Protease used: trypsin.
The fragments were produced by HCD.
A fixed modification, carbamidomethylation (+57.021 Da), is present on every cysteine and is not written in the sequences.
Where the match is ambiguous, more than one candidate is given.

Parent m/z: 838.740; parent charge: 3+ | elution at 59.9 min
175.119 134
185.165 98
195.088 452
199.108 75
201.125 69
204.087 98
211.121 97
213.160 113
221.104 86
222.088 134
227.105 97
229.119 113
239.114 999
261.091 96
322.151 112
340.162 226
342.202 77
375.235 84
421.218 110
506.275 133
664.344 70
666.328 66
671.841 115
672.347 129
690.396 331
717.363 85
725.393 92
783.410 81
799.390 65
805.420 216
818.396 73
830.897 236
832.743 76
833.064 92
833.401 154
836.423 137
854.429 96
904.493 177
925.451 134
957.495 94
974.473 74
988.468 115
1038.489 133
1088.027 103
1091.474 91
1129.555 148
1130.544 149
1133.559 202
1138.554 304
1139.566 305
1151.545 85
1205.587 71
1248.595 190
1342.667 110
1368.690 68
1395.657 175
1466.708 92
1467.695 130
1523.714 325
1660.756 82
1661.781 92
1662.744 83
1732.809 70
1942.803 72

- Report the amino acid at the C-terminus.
  Arginine, R.

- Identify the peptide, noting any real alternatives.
  THTVTSGVAHGAFDNDVDALMSLR
Confidence in the match: almost certain, 99%

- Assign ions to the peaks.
  y1 = 175.119, internal-HG = 195.088, internal-TV = 201.125, a2 = 211.121, b2-H2O = 221.104, b2 = 239.114, b3-H2O = 322.151, b3 = 340.162, y3 = 375.235, b4-H2O = 421.218, y4 = 506.275, b7-H2O = 666.328, y6 = 690.396, b8 = 783.410, y7 = 805.420, y15++ = 830.897, prec-H2O+++ = 832.743, prec-NH3+++ = 833.064, prec-NH3+++ isotope = 833.401, b9-H2O = 836.423, b9 = 854.429, y8 = 904.493, y20++ = 1038.489, y21++ = 1088.027, y22-H2O++ = 1129.555, y10 = 1133.559, y22++ = 1138.554, y11 = 1248.595, y12 = 1395.657, y13 = 1466.708, y14 = 1523.714, y15 = 1660.756

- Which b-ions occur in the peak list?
  b2, b3, b8 and b9.

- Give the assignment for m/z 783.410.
  At m/z 783.410: b8, corresponding to the first 8 residues (THTVTSGV), charge 1+.